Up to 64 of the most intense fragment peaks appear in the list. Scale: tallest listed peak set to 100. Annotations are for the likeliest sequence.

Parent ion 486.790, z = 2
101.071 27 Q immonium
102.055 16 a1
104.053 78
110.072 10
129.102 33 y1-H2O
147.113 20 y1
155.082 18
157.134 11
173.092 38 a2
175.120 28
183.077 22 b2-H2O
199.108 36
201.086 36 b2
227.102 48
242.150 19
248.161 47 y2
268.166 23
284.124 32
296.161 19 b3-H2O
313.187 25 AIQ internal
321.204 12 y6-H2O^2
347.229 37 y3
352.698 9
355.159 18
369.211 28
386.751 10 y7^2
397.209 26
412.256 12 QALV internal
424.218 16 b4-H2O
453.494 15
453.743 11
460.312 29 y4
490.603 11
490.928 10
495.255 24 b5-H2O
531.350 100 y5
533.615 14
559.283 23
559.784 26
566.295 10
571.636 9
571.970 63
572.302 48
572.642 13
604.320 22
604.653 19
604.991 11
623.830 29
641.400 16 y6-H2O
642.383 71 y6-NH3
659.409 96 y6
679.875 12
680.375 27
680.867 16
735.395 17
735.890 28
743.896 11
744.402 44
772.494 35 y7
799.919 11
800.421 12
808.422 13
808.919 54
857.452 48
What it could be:
1. EAIQALVTK: 0.99
Mods: none | Share of listed intensity explained: 42% | Cleavages seen: 7 of 8 | Stretches of unproven order: E1-A2

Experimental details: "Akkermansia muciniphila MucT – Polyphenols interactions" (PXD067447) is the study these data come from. The sample derives from Akkermansia muciniphila ATCC BAA-835. Experimental condition: strain: MucT (ATCC BAA-835); material: cells; medium: basal medium; treatment: vehicle control; time: 21 h. The proteins were cleaved with trypsin. The measurements used Orbitrap Exploris 480 as the mass spectrometer and HCD for fragmentation.